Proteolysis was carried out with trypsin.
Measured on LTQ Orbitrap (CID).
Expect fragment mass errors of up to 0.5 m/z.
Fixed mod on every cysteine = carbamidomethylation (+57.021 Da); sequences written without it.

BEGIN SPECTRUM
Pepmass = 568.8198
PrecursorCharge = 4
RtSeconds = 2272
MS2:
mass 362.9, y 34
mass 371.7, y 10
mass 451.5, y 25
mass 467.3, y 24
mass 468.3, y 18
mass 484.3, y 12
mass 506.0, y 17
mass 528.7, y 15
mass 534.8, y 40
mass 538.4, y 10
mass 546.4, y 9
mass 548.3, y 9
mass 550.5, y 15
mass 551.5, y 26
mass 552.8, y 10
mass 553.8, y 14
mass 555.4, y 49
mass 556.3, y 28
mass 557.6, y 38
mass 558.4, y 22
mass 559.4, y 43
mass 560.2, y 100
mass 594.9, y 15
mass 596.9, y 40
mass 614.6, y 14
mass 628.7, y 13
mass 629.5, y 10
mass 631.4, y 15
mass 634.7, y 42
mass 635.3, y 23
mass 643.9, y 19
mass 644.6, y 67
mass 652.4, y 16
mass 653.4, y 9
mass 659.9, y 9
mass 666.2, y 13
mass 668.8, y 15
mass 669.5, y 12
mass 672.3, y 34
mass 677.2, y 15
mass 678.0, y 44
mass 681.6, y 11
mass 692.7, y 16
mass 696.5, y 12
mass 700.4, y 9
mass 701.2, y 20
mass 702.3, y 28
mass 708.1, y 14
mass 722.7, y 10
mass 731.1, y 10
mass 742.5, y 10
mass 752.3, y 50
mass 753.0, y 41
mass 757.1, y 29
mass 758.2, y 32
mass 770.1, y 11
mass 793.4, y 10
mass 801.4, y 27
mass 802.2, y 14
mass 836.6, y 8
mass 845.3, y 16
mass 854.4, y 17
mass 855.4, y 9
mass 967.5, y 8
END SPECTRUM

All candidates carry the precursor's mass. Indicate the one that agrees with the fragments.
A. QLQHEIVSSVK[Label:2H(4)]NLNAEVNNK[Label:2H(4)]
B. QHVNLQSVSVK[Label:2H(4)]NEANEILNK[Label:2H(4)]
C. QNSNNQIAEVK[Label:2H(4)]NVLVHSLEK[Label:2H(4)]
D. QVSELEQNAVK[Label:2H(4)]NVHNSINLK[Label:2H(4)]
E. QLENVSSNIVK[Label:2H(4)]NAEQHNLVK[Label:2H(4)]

Which one? E, QLENVSSNIVK[Label:2H(4)]NAEQHNLVK[Label:2H(4)].

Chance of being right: 0.99
Peaks accounted for: y_14^3 at 534.8 | y_10^2 at 594.9 | y_16^3 at 596.9 | y_17^3 at 634.7 | y_11^2 at 644.6 | b_12^2 at 666.2 | y_18^3 at 678.0 | y_12^2 or b_13^2 at 701.2 | y_6 at 742.5 | y_13^2 or b_7 at 758.2 | y_14^2 at 801.4 | b_8-18 or y_7-17 at 854.4 | b_9-18 at 967.5